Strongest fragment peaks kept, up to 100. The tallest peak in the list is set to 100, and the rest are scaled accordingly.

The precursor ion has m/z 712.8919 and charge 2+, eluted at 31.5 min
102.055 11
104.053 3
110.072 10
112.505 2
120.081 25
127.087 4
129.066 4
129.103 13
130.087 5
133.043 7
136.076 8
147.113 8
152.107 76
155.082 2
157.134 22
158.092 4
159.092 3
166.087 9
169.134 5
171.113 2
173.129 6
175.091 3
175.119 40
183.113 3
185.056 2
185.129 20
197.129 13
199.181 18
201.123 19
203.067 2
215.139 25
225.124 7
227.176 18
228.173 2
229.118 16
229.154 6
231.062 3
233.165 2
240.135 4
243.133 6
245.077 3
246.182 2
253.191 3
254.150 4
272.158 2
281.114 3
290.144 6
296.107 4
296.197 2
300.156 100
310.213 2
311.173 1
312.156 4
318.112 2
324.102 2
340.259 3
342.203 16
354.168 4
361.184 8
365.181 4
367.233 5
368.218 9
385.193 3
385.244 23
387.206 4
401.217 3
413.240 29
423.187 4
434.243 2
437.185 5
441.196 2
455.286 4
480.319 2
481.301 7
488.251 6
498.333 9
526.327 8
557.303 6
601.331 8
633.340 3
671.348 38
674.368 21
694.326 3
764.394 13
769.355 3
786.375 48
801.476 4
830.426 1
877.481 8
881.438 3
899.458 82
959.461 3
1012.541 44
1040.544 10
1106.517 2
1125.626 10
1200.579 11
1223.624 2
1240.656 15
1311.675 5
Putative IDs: {"LADLLLDNK[Crotonyl]ADR": 0.99}
Calculated monoisotopic mass: 1423.7671 Da
Explained intensity: 54%
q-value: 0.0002
Source protein: Multiphosphoryl transfer protein (fruB, P69812)
Taxon: Escherichia coli
Measured neutral mass: 1423.769 Da
Fragment assignments: 300.156 (b3) | 899.458 (y7) | 786.375 (y6) | 1012.541 (y8) | 175.119 (y1) | 671.348 (y5) | 413.240 (b4) | 385.244 (a4) | 157.134 (a2) | 185.129 (b2) | 201.123 (internal DL-CO) | 229.118 (internal DL) | 342.203 (internal DLL) | 1240.656 (y10) | 1125.626 (y9) | 498.333 (a5) | 526.327 (b5) | 361.184 (y3) | 557.303 (y4) | 290.144 (y2) | 455.286 (internal DLLL) | 158.092 (y1-NH3) | 769.355 (y6-NH3) | 340.259 (internal LLL) | 272.158 (a3) | 1223.624 (y10-NH3) | 311.173 (internal NK[Crotonyl])
Probably mixed in: ILC[Carbamidomethyl]YLYLSPER, 2+, precursor 713.87. Ions: 227.176 (b2) | 387.206 (b3) | 401.217 (y3) | 601.331 (y5) | 764.394 (y6) | 877.481 (y7) | 1040.544 (y8) | 1200.579 (y9)

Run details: Sample origin: Escherichia coli. The study asks whether lysine crotonylation occurs in Escherichia coli and how the crotonyltransferase YjgM affects polymyxin resistance through crotonylation of PmrA. Crotonylated peptides were enriched from whole-cell protein digests and analysed by LC-MS/MS. Only one wild-type run is deposited here. Sample details: material: whole-cell protein; genotype: wild type; extract: crotonyl-lysine peptide enrichment. The digest was prepared with trypsin. Fragmentation by HCD; spectra measured on Q Exactive.